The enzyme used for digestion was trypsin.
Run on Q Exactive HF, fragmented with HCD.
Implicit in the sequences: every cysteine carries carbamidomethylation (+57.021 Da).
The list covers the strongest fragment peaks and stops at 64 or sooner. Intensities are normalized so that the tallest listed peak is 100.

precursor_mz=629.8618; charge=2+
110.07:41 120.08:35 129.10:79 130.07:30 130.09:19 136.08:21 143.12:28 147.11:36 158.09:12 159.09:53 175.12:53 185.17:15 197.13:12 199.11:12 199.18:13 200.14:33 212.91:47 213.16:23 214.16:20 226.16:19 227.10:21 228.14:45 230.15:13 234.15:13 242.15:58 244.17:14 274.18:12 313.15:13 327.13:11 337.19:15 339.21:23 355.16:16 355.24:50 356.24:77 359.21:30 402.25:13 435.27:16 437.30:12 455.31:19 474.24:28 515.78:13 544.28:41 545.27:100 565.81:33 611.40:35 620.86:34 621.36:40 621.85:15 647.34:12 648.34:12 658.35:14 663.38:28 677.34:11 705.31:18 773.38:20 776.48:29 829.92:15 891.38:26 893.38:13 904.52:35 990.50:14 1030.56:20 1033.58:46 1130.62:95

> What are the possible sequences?
KPEQIVEFLR (confidence 99%)

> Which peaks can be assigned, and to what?
* 120.08 = immonium F
* 158.09 = y1-17
* 175.12 = y1
* 226.16 = b2
* 337.19 = b3-18
* 355.16 = internal PEQ
* 435.27 = y3
* 565.81 = y9(2+)
* 620.86 = p-18(2+)
* 621.36 = p-17(2+)
* 663.38 = y5
* 776.48 = y6
* 904.52 = y7
* 1033.58 = y8
* 1130.62 = y9

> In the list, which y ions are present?
y1, y3, y5, y6, y7, y8 and y9.

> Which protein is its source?
Serine/threonine-protein phosphatase 6 regulatory subunit 3 isoform X1 (ppp6r3, A0AC58IUF1), residues 135 to 144.